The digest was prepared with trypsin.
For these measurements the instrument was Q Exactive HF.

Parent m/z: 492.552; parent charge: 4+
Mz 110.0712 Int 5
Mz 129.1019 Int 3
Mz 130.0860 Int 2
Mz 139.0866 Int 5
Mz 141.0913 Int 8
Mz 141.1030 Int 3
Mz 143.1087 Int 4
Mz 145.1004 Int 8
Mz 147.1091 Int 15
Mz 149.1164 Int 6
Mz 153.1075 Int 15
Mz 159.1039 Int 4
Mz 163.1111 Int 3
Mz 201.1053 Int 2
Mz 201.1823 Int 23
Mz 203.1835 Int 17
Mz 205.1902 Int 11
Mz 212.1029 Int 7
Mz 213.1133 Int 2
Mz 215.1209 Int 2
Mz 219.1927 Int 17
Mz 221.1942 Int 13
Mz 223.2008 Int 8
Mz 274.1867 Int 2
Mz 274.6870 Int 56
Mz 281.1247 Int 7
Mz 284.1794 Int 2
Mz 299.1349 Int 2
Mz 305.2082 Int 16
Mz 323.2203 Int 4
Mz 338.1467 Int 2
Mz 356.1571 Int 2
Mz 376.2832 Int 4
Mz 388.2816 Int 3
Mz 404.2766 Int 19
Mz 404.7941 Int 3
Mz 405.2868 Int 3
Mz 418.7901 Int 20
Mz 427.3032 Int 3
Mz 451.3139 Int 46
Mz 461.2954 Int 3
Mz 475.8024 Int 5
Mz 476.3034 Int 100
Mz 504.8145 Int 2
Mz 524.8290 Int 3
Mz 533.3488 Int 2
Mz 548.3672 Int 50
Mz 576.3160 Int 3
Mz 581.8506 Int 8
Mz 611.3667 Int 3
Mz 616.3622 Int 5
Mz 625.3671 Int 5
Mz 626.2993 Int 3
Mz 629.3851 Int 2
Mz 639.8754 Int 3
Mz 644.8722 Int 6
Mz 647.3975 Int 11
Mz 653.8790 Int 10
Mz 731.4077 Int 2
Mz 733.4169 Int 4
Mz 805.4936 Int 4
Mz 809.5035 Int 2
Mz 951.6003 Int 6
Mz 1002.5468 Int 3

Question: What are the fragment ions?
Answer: 212.10 int. PN | 274.69 y2(2+) | 299.13 int. PNS | 305.21 tag ion | 376.28 a1 | 404.28 b1 | 418.79 b2(2+) | 451.31 y1 | 476.30 b3(2+) | 524.83 b4(2+) | 548.37 y2 | 581.85 b5(2+) | 616.36 b6-H2O(2+) | 625.37 b6(2+) | 644.87 b7-H2O(2+) | 653.88 b7(2+) | 805.49 y5 | 951.60 b3

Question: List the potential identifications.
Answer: [+304.2054]-VK[+304.2054]DPNSGLPK[+304.2054] - very strong

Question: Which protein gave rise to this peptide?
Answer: Drebrin like (DBNL, A0A452ETT7), residues 69 to 78.

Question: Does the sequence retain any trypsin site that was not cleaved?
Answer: The count is 1, after K2.

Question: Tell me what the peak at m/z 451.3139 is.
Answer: For m/z 451.3139, the assignment is y1: the last residue (K), charge 1+.

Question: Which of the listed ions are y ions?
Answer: y1, y2 and y5.